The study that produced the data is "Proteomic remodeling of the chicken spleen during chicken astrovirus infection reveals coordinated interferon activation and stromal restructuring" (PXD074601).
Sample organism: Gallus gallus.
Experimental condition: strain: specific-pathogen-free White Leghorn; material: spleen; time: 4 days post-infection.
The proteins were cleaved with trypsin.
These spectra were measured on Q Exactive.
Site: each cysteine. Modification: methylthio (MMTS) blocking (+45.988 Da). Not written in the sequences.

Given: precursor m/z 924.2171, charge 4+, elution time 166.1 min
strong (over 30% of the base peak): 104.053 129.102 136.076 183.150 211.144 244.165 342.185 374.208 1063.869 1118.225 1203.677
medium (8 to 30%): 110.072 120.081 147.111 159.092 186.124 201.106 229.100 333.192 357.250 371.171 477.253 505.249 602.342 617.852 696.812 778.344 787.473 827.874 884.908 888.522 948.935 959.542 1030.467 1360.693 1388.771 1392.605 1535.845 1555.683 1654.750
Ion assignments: 147.111: y1 +K, 244.165: y2 +P, 357.250: y3 +L, 787.473: y7, 888.522: y8 +T, 959.542: y9 +A, 1203.677: y11 +PF, 602.342: y11²⁺, 1388.771: y13 +GK, 1535.845: y14 +F, 1360.693: y25²⁺, 1063.869: y29³⁺, 1118.225: y30³⁺ +Y, 229.100: b2 +MP, 342.185: b3 +I, 505.249: b4 +Y, 884.908: b16²⁺, 948.935: b17²⁺ +Q, 1030.467: b18²⁺ +Y, 129.102: y1-H2O, 201.106: a2, 477.253: a4, 183.150: internal PI-CO, 186.124: internal GK, 211.144: internal PI, 333.192: internal FGK, 371.171: internal PSW, 374.208: internal PIY, 104.053: Imm-M, 110.072: Imm-H, 120.081: Imm-F, 136.076: Imm-Y, 159.092: Imm-W
Best match: MPIYPSWVGADHADDLQYVFGKPFATPLGYLPK
Reliability: near certain, 99%
Modified residues: none | Calculated mass: 3692.8378 Da | Backbone bonds with an ion: 16 of 32 | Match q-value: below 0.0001 | Source protein: Carboxylic ester hydrolase (CEL, A0A8V1ALS7) | Residues: 460-492 | Taxon: Gallus gallus | Precursor neutral mass: 3692.839 Da | Residues the ladder does not order: M1-P2, P5-V8, G9-L16, G21-K22, P23-F24, P27-Y30